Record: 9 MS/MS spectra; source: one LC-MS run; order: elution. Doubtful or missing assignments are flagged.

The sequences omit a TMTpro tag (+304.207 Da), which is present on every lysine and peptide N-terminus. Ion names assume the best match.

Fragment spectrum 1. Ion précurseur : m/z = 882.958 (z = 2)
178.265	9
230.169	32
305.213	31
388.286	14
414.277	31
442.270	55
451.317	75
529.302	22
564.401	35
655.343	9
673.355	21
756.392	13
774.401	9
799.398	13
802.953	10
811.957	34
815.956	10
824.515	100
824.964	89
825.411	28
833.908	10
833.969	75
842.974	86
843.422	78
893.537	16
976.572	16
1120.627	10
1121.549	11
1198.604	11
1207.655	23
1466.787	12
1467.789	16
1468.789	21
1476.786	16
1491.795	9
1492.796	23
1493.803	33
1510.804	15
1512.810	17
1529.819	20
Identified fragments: {"305.21": "whole tag", "414.28": "a1+", "442.27": "b1+", "451.32": "y1+", "529.30": "b2+", "564.40": "y2+", "655.34": "b4-H2O+", "673.36": "b4+", "756.39": "b5-H2O+", "774.40": "b5+", "824.52": "y4+", "833.97": "p-H3PO4++", "843.42": "b6-H3PO4+", "893.54": "y5-H3PO4+"}
Candidate peptides:
- HSGSTS(+79.97)PYLK (99%)
Theoretical neutral mass: 1763.9104 Da
Explained intensity: 49%

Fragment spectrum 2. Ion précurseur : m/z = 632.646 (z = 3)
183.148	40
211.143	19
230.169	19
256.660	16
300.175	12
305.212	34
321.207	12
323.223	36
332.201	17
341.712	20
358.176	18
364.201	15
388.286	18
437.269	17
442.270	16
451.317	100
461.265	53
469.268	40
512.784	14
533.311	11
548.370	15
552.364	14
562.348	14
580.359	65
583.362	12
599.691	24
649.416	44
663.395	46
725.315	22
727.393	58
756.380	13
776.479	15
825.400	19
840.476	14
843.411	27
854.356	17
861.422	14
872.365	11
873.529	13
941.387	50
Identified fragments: {"183.15": "internal PL-CO", "211.14": "internal PL", "305.21": "whole tag", "332.20": "y3-CH4SO++", "358.18": "internal PLM(+15.99)", "364.20": "y3++", "437.27": "y5-CH4SO++", "451.32": "y1+", "461.27": "b2-H3PO4+", "469.27": "y5++", "512.78": "y6++", "562.35": "y2-H2O+", "580.36": "y2+", "663.40": "y3-CH4SO+", "725.32": "b4-H2O+", "727.39": "y3+", "776.48": "y4-CH4SO+", "840.48": "y4+", "854.36": "b5-H2O+", "861.42": "b6-H3PO4+", "872.37": "b5+", "873.53": "y5-CH4SO+", "941.39": "b6-H2O+"}
Candidate peptides:
- SS(+79.97)PSESPLM(+15.99)EK (85%)
- S(+79.97)SPSESPLM(+15.99)EK (10%)
Localization is not certain.
Theoretical neutral mass: 1894.9244 Da
Explained intensity: 68%

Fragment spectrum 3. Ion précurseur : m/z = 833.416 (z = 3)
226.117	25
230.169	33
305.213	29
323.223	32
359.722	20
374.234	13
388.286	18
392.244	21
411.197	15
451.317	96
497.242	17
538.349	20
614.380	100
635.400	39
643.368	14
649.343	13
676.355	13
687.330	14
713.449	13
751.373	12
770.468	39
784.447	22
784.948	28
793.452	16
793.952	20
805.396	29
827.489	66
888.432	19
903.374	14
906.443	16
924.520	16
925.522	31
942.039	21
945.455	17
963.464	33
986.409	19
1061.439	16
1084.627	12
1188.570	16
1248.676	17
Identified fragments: {"226.12": "internal PQ", "305.21": "whole tag", "392.24": "b1+", "411.20": "internal GPQQ", "451.32": "y1+", "614.38": "y2+", "676.36": "b4-H3PO4+", "713.45": "y3+", "770.47": "y4+", "805.40": "b5-H3PO4+", "827.49": "y5+", "903.37": "b5+", "906.44": "b6-H3PO4+", "963.46": "b7-H3PO4+", "986.41": "b6-H2O+", "1061.44": "b7+", "1084.63": "y8+", "1188.57": "b9-H3PO4+"}
Candidate peptides:
- SSS(+79.97)QETGPQQGSLGGVYK (55%)
- SS(+79.97)SQETGPQQGSLGGVYK (30%)
- S(+79.97)SSQETGPQQGSLGGVYK (10%)
Localization is not certain.

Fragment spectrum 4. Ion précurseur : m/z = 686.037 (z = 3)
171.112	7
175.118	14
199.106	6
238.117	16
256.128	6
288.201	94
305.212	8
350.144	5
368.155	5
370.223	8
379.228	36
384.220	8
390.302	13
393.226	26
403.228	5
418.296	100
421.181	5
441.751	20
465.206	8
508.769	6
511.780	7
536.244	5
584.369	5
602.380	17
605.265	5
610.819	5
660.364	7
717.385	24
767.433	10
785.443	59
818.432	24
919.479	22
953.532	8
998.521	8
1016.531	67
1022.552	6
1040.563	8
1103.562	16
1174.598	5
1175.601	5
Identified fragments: {"171.11": "internal AV", "175.12": "y1+", "199.11": "internal PT", "238.12": "internal PAS-H2O", "256.13": "internal PAS", "288.20": "y2+", "305.21": "whole tag", "368.16": "internal PSGS(-18.01)G", "390.30": "a1+", "403.23": "y3+", "418.30": "b1+", "465.21": "internal PSGS(-18.01)GP", "508.77": "y10++", "584.37": "b3-H2O+", "602.38": "b3+", "660.36": "y6+", "717.39": "y7+", "767.43": "b6-H2O+", "785.44": "b6+", "818.43": "y8+", "919.48": "y9+", "953.53": "b8+", "998.52": "y10-H2O+", "1016.53": "y10+", "1022.55": "b9-H2O+", "1040.56": "b9+", "1103.56": "y11+", "1174.60": "y12+", "1175.60": "y12+ iso1"}
Candidate peptides:
- LPSGS(-18.01)GPASPTTGSAVDIR (80%)
- LPS(-18.01)GSGPASPTTGSAVDIR (5%)
Localization is not certain.

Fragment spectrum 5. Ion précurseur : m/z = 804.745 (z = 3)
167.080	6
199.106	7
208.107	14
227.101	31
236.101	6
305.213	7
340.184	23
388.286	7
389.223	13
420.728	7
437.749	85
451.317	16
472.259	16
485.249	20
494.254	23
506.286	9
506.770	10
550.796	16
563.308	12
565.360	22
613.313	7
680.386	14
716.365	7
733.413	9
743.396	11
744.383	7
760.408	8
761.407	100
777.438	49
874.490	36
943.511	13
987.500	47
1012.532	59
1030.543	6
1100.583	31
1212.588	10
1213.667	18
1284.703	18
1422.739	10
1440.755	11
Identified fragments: {"199.11": "internal PT", "227.10": "internal PE", "305.21": "whole tag", "340.18": "internal PEL", "389.22": "y4++", "437.75": "y5++", "451.32": "y1+", "472.26": "y6-H3PO4++", "506.29": "b2+", "563.31": "b3+", "565.36": "y2+", "680.39": "y3+", "733.41": "a5+", "743.40": "b5-H2O+", "744.38": "b5-NH3+", "760.41": "y4-NH3+", "761.41": "b5+", "777.44": "y4+", "874.49": "y5+", "943.51": "y6-H3PO4+", "987.50": "b7+", "1030.54": "y7-H3PO4+", "1100.58": "b8+", "1213.67": "b9+", "1284.70": "b10+", "1440.76": "b12-H3PO4+"}
Candidate peptides:
- SNGPTPELLASS(+79.97)PPDNK (98%)
Theoretical neutral mass: 2411.2231 Da
Explained intensity: 75%

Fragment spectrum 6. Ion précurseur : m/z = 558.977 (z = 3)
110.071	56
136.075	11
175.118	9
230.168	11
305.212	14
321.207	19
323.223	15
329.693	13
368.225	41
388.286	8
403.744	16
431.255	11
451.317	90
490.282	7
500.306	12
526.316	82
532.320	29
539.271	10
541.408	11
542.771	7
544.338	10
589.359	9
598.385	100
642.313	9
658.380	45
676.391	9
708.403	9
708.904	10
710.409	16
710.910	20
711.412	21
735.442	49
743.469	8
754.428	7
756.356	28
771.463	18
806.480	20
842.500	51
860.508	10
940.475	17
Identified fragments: {"110.07": "imm(H)", "305.21": "whole tag", "368.23": "y3++", "403.74": "y4++", "431.26": "b2-H3PO4+", "451.32": "y1+", "490.28": "b7-H3PO4++", "526.32": "p-H3PO4+++", "539.27": "b7++", "544.34": "b3-H3PO4+", "598.39": "y2+", "642.31": "b3+", "658.38": "b4-H3PO4+", "735.44": "y3+", "756.36": "b4+", "771.46": "b5-H3PO4+", "806.48": "y4+", "842.50": "b6-H3PO4+", "940.48": "b6+"}
Candidate peptides:
- S(+79.97)GLNIAHFK (98%)
Theoretical neutral mass: 1673.9151 Da
Explained intensity: 72%

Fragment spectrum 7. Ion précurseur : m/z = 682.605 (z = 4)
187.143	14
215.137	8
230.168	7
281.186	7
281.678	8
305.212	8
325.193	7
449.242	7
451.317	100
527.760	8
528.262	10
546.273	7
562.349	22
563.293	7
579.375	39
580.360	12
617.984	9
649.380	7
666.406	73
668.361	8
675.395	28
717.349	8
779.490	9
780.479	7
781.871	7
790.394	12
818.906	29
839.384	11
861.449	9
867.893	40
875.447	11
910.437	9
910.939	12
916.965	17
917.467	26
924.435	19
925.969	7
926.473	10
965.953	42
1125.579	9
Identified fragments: {"187.14": "internal IT-CO", "215.14": "internal IT", "281.68": "y2-NH3++", "305.21": "whole tag", "325.19": "y3-NH3++", "451.32": "y1+", "562.35": "y2-NH3+", "563.29": "b8-H3PO4++", "579.38": "y2+", "649.38": "y3-NH3+", "666.41": "y3+", "668.36": "b10-H3PO4++", "675.40": "b4-H3PO4+", "717.35": "b10++", "779.49": "y4+", "781.87": "b11++", "790.39": "b12-H3PO4++", "818.91": "b13-H3PO4++", "839.38": "b12++", "867.89": "b13++", "875.45": "b14-H3PO4++", "924.44": "b14++", "925.97": "b15-H3PO4++", "926.47": "b15-H3PO4++ iso1", "965.95": "b15-H2O++", "1125.58": "b8-H3PO4+"}
Candidate peptides:
- TSLS(+79.97)PESHPIEDGITLSQK (75%)
- TS(+79.97)LSPESHPIEDGITLSQK (10%)
- TSLSPES(+79.97)HPIEDGITLSQK (5%)
Localization is not certain.

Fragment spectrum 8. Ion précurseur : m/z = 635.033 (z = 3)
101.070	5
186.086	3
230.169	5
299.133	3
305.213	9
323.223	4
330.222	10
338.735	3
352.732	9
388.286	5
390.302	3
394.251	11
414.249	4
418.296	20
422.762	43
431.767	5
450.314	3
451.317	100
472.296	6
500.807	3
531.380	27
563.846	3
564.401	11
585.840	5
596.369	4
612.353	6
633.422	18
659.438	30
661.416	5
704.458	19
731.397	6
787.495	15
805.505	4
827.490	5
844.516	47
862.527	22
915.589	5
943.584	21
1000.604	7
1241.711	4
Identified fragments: {"101.07": "imm(Q)", "186.09": "internal QG", "305.21": "whole tag", "352.73": "y4-H3PO4++", "390.30": "a1+", "418.30": "b1+", "431.77": "y6-H3PO4++", "451.32": "y1+", "531.38": "b2+", "564.40": "y2+", "633.42": "y3-H3PO4+", "659.44": "b3+", "704.46": "y4-H3PO4+", "731.40": "y3+", "787.50": "b4+", "805.51": "y5-H3PO4+", "827.49": "b5-NH3+", "844.52": "b5+", "862.53": "y6-H3PO4+", "915.59": "a6+", "943.58": "b6+", "1000.60": "b7+", "1241.71": "b10-H3PO4+"}
Candidate peptides:
- LLQQGVGTAS(+79.97)IK (99%)
Theoretical neutral mass: 1902.0837 Da
Explained intensity: 76%

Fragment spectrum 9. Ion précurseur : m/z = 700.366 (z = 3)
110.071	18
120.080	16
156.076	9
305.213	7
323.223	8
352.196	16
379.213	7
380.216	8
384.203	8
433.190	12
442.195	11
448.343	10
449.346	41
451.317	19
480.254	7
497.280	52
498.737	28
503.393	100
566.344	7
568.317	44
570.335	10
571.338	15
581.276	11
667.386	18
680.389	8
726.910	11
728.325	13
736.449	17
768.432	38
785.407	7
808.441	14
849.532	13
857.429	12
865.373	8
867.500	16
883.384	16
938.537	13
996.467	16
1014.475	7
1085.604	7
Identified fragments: {"120.08": "imm(F)", "305.21": "whole tag", "480.25": "y5-NH3+", "497.28": "y5+", "568.32": "y6+", "667.39": "y7+", "768.43": "y8+", "867.50": "y9+", "883.38": "b6-H2O+", "938.54": "y10+", "996.47": "b7-H2O+", "1014.48": "b7+", "1085.60": "y11+"}
Candidate peptides:
- SS(+79.97)GPTSLFAVTVAPPGAR (45%)
- S(+79.97)SGPTSLFAVTVAPPGAR (30%)
- SSGPT(+79.97)SLFAVTVAPPGAR (15%)
Localization is not certain.

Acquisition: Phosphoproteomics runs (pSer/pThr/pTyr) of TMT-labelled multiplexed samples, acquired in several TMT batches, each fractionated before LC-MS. TMT-labelled peptides enriched for phosphopeptides (pS/pT/pY), fractionated, analysed by LC-MS with a 180 min gradient. Recorded for this sample: fraction: 7. Digest: trypsin. Fragmentation used: HCD.